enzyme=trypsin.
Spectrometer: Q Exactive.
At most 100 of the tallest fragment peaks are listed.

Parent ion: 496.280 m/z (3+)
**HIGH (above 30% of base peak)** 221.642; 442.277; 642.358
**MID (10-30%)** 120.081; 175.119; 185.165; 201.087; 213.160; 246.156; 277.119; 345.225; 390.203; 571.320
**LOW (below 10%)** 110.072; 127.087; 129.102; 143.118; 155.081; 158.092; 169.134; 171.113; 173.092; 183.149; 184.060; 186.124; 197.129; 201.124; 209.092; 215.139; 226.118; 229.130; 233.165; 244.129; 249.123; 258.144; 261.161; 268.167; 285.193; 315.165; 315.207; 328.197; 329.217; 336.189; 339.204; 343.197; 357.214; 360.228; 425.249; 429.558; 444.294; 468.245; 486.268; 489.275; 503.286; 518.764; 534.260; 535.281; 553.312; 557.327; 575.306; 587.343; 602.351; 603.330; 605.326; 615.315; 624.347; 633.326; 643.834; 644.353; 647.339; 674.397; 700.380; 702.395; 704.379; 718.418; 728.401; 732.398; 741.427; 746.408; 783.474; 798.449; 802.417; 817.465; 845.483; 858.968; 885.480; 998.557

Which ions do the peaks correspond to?
y1 +R (175.119) | y2 +A (246.156) | y3 +V (345.225) | y4 +P (442.277) | y4^2 (221.642) | y5 +E (571.320) | y6 +A (642.358) | y7 +V (741.427) | y8 +G (798.449) | y9 +S (885.480) | y10 +L (998.557) | b2 +VL (213.160) | b3 +F (360.228) | b4 +E (489.275) | b5 +L (602.351) | b7 +SG (746.408) | b8 +V (845.483) | y1-17 (158.092) | y2-17 (229.130) | y3-17 (328.197) | y4-17 (425.249) | y5-18 (553.312) | y6-18 (624.347) | b7-18 (728.401) | a2 (185.165) | a7 (718.418) | int VA-28 (143.118) | int PV-28 (169.134) | int VA (171.113) | int AE-28 (173.092) | int PV (197.129) | int AE (201.087) | int LS (201.124) | int SGV-18 (226.118) | int LF-28 (233.165) | int SGV (244.129) | int FE-28 (249.123) | int LSG (258.144) | int LF (261.161) | int PVA (268.167) | int FE (277.119) | int SGVA (315.165) | int LSGV (357.214) | int LFE (390.203) | int LFEL (503.286) | immonium F (120.081)

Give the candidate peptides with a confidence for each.
VLFELSGVAEPVAR, 0.99

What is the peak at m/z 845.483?
What appears at m/z 845.483 is b8, namely the first 8 residues (VLFELSGV), charge 1+.

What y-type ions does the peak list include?
y1, y2, y3, y4, y5, y6, y7, y8, y9 and y10.

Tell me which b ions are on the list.
b2, b3, b4, b5, b7 and b8.

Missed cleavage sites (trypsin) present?
No, none.